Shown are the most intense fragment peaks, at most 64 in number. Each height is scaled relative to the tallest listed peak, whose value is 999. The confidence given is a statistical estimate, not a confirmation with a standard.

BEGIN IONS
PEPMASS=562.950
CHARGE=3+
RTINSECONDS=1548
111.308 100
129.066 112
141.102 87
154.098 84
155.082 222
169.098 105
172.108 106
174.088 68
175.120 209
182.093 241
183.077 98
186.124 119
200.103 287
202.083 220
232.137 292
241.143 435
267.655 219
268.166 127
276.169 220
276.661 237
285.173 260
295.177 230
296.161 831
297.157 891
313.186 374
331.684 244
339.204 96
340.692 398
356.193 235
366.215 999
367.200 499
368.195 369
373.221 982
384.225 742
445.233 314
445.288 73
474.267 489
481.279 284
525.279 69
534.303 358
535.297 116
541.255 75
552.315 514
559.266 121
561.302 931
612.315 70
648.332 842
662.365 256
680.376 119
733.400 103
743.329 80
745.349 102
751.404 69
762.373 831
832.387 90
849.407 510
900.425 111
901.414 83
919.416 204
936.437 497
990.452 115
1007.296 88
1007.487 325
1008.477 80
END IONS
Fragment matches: 175.120 -> y1+ | 276.169 -> y2+ | 373.221 -> y3+ | 474.267 -> y4+ | 561.302 -> y5+ | 648.332 -> y6+ | 762.373 -> y7+ | 849.407 -> y8+ | 936.437 -> y9+ | 1007.487 -> y10+ | 200.103 -> b2+ | 313.186 -> b3+ | 384.225 -> b4+ | 481.279 -> b5+ | 552.315 -> b6+ | 680.376 -> b7+ | 751.404 -> b8+ | 356.193 -> y3-NH3+ | 745.349 -> y7-NH3+ | 832.387 -> y8-NH3+ | 919.416 -> y9-NH3+ | 990.452 -> y10-NH3+ | 559.266 -> y11-H2O++ | 182.093 -> b2-H2O+ | 183.077 -> b2-NH3+ | 295.177 -> b3-H2O+ | 296.161 -> b3-NH3+ | 366.215 -> b4-H2O+ | 367.200 -> b4-NH3+ | 534.303 -> b6-H2O+ | 535.297 -> b6-NH3+ | 662.365 -> b7-H2O+ | 733.400 -> b8-H2O+ | 172.108 -> a2+ | 141.102 -> internal AP-CO | 169.098 -> internal AP | 174.088 -> internal SN-CO | 202.083 -> internal SN | 297.157 -> internal PAQ | 368.195 -> internal APAQ
Likeliest peptide: QALAPAQASSNSSTPTR
Confidence: 99%
Modifications: none
Elemental formula: C68H115N23O27
Monoisotopic mass: 1685.8333 Da
Explained intensity: 79%
Bond coverage: 15 of 16
Source protein: Golgin subfamily A member 4 (GOLGA4, Q13439)
Residues the ladder does not order: Q1-A2

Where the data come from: The sample comes from Homo sapiens. Fragmentation used: HCD.